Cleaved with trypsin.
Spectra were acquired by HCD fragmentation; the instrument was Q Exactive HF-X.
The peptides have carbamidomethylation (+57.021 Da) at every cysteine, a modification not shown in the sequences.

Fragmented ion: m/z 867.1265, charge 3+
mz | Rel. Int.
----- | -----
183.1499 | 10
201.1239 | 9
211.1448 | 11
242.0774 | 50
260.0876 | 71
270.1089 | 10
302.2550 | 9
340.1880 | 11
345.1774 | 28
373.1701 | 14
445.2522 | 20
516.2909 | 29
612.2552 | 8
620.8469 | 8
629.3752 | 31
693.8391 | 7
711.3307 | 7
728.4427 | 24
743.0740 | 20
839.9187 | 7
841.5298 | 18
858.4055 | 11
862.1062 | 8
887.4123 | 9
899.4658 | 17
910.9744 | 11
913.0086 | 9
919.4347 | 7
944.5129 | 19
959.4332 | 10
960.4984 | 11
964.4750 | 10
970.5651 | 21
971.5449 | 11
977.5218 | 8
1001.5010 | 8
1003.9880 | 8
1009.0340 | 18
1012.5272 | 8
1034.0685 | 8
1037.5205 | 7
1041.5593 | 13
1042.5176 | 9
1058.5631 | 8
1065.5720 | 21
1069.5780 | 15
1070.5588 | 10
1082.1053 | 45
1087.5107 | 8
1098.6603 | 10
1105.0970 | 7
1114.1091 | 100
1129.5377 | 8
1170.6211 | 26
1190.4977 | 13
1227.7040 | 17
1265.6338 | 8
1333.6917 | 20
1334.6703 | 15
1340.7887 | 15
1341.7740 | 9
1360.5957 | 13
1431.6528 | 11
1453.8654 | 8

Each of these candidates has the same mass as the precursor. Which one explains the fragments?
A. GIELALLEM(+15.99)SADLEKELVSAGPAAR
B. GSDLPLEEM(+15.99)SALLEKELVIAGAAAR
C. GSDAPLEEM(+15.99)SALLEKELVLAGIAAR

Pick B, GSDLPLEEM(+15.99)SALLEKELVIAGAAAR. Series b and y, matched ions: 1 for A, 16 for B and 1 for C.

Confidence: firm
Explained peaks: 183.1499 is internal-LP-CO | 211.1448 is internal-LP | 242.0774 is b3-H2O | 260.0876 is b3 | 340.1880 is internal-PLE | 345.1774 is a4 | 373.1701 is b4 | 445.2522 is y5 | 516.2909 is y6 | 629.3752 is y7 | 728.4427 is y8 | 841.5298 is y9 | 944.5129 is y18(2+) | 970.5651 is y10 | 1009.0340 is y19(2+) | 1065.5720 is y20(2+) | 1082.1053 is y21-CH4SO(2+) | 1098.6603 is y11 | 1105.0970 is y21-H2O(2+) | 1114.1091 is y21(2+) | 1227.7040 is y12 | 1340.7887 is y13 | 1453.8654 is y14